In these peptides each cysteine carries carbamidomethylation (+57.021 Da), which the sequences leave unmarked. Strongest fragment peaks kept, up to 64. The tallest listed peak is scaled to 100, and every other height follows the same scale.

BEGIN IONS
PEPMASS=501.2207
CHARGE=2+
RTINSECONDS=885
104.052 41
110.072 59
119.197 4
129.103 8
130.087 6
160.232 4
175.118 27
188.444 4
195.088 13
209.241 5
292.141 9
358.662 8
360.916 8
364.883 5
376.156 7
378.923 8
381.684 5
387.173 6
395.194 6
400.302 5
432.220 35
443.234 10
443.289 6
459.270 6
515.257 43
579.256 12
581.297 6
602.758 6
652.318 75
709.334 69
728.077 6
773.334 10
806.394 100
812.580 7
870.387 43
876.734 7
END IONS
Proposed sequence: MPGHM[Oxidation]GAER
Confidence in the match: 99%
Mods: oxidation on M5
Chemical formula: C39H64N14O13S2
Calculated monoisotopic mass: 1000.4219 Da
Precursor error: +5.0 ppm
Cleavages seen: 6 of 8
Assigned peaks:
imm. M 104.052
imm. H 110.072
y1+ 175.118
int PGH 292.141
y6++ 358.662
y7++ 387.173
y4+ 432.220
y5-CH4SO+ 515.257
y5+ 579.256
y6-CH4SO+ 652.318
y7-CH4SO+ 709.334
y7+ 773.334
y8-CH4SO+ 806.394
y8+ 870.387

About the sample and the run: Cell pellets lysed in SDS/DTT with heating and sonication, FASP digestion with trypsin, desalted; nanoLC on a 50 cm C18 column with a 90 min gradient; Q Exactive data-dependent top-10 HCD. Experimental condition: organism: Treponema sp. T19; material: cell pellet. Enzymatic digestion was performed using trypsin. The mass spectrometer used for acquisition was Q Exactive.